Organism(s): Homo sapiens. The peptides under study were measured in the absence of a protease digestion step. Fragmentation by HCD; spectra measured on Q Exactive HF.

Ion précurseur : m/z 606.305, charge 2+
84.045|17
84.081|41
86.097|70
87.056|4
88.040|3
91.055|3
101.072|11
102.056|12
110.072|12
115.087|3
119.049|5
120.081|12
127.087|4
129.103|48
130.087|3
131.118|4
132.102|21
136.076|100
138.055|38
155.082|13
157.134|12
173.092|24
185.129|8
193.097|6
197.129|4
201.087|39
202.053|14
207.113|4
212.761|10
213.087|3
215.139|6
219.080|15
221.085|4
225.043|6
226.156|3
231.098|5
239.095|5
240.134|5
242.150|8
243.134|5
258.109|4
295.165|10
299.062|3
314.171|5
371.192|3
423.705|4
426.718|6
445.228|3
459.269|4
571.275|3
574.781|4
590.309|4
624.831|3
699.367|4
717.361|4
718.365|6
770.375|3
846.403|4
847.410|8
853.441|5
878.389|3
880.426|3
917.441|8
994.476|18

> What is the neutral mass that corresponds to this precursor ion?
Neutral mass = 2 × (m/z − 1.00728) = 1210.595 Da.

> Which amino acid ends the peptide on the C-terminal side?
L/I (leucine or isoleucine).

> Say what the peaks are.
132.102 is y1, 295.165 is y2, 770.375 is y6, 201.087 is b2, 314.171 is b3, 571.275 is b5, 699.367 is b6, 846.403 is b7, 423.705 is b7²⁺, 917.441 is b8, 880.426 is y7-H2O, 853.441 is b8-CH4SO, 173.092 is a2, 215.139 is int EL-CO, 219.080 is int M[+15.9949]A, 242.150 is int LQ, 243.134 is int EL, 258.109 is int QE, 371.192 is int ELQ, 84.045 is immonium E-H2O, 84.081 is immonium K-NH3, 86.097 is immonium L/I, 101.072 is immonium Q, 102.056 is immonium E, 136.076 is immonium Y

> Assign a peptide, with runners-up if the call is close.
AELQEKM[+15.9949]AYL
P(correct): 99%

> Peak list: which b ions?
b2, b3, b5, b6, b7 and b8.

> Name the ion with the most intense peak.
m/z 136.076 is immonium Y: the immonium ion of tyrosine.

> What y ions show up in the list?
y1, y2 and y6.

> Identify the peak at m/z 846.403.
The signal at m/z 846.403 corresponds to b7, namely the first 7 residues (AELQEKM), charge 1+.